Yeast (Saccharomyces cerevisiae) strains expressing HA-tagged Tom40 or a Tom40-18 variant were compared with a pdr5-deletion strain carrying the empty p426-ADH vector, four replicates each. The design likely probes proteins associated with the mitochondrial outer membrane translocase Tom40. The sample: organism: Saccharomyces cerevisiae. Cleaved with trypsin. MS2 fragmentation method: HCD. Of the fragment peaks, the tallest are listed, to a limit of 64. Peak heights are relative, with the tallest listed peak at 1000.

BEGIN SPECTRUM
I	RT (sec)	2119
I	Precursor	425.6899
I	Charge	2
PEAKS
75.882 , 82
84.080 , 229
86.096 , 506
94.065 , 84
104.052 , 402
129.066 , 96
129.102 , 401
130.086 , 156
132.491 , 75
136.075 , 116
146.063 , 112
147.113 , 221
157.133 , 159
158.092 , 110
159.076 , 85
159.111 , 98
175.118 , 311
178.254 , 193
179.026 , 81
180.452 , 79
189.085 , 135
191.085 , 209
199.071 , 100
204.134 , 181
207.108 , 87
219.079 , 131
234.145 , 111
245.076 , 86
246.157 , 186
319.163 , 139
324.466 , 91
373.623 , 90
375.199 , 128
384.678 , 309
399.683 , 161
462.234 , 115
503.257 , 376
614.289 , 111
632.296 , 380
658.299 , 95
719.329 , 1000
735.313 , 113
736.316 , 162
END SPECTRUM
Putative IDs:
* MSEQEAR - 0.99
Monoisotopic mass: 849.3651 Da
Precursor neutral mass: 849.365 Da
Order not fixed by the main ion series: none
What each peak is: imm M 104.05, y1-NH3 158.09, y1 175.12, a2 191.09, b2 219.08, y2 246.16, y3 375.20, y4 503.26, y5-H2O 614.29, y5 632.30, y6 719.33